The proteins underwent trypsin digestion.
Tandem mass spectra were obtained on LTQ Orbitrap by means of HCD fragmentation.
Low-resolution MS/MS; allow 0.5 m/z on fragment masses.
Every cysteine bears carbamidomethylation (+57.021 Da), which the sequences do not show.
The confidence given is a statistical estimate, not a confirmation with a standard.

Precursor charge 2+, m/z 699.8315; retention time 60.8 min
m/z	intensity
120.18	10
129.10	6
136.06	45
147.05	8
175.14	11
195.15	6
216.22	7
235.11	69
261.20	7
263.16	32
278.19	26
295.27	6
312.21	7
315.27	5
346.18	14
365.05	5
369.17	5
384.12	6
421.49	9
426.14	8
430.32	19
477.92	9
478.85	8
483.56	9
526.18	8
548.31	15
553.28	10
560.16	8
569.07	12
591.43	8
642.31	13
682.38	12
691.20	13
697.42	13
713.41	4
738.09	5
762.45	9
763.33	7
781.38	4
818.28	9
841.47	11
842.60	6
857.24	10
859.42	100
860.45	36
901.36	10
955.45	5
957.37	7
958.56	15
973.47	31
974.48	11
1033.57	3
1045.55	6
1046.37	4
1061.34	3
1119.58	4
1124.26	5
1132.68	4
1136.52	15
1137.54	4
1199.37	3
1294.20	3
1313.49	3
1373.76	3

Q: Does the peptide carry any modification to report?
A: No modifications to list.

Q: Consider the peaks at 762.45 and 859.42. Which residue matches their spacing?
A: Subtraction gives 96.97, which matches the residue mass of proline (P) (97.05).

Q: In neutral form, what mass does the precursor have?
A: That works out to 1397.648 Da: (m/z − 1.00728) × 2.

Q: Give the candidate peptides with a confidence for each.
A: DFYNPTLSDAQK (very strong)

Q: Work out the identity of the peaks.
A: 147.05 is y1; 346.18 is y3; 548.31 is y5; 762.45 is y7; 859.42 is y8; 430.32 is y8^2; 973.47 is y9; 1136.52 is y10; 569.07 is y10^2; 642.31 is y11^2; 263.16 is b2; 426.14 is b3; 129.10 is y1-H2O; 841.47 is y8-H2O; 955.45 is y9-H2O; 1119.58 is y10-NH3; 235.11 is a2; 120.18 is imm. F; 136.06 is imm. Y; 842.60 is y8-H2O iso1; 860.45 is y8 iso1; 974.48 is y9 iso1; 1137.54 is y10 iso1

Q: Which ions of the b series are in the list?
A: b2 and b3.

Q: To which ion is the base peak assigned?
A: The peak at m/z 859.42 is y8: the last 8 residues (PTLSDAQK), charge 1+.